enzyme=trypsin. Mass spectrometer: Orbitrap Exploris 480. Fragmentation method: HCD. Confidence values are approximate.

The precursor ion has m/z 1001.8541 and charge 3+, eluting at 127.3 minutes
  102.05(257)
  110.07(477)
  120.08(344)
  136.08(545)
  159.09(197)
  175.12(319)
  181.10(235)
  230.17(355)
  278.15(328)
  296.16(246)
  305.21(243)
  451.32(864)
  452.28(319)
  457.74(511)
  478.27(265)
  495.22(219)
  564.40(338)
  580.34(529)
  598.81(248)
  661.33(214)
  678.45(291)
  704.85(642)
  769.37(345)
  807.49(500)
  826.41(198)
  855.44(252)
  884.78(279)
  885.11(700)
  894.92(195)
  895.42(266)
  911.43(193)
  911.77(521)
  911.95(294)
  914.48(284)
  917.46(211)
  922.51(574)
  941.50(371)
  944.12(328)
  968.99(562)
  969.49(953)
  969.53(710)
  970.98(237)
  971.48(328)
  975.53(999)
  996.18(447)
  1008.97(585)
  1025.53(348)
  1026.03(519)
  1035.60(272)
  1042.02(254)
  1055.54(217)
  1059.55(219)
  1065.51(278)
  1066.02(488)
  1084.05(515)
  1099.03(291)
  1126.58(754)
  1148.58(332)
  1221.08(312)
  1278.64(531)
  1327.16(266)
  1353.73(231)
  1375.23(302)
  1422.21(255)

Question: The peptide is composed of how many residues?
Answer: The peptide has 20 residues.

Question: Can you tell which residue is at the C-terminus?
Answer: K (lysine).

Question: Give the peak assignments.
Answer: 102.05 -> imm(E); 120.08 -> imm(F); 136.08 -> imm(Y); 305.21 -> whole tag; 451.32 -> y1; 457.74 -> b4²⁺; 495.22 -> internal-PANPD; 564.40 -> y2; 598.81 -> b7²⁺; 661.33 -> b2; 678.45 -> y3; 704.85 -> b9²⁺; 769.37 -> b10²⁺; 807.49 -> y4; 914.48 -> b4; 922.51 -> y5; 996.18 -> p-NH3³⁺; 1035.60 -> y6; 1099.03 -> b16²⁺; 1353.73 -> y9

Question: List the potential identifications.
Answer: (tmtpro)-Y(ph)LPRPANPDEIGNFIDENLK(tmtpro) (high)

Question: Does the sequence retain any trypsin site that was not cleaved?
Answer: None present.

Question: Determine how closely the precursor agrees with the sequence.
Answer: By calculation the m/z is 1001.8539, which means an error of +0.2 ppm.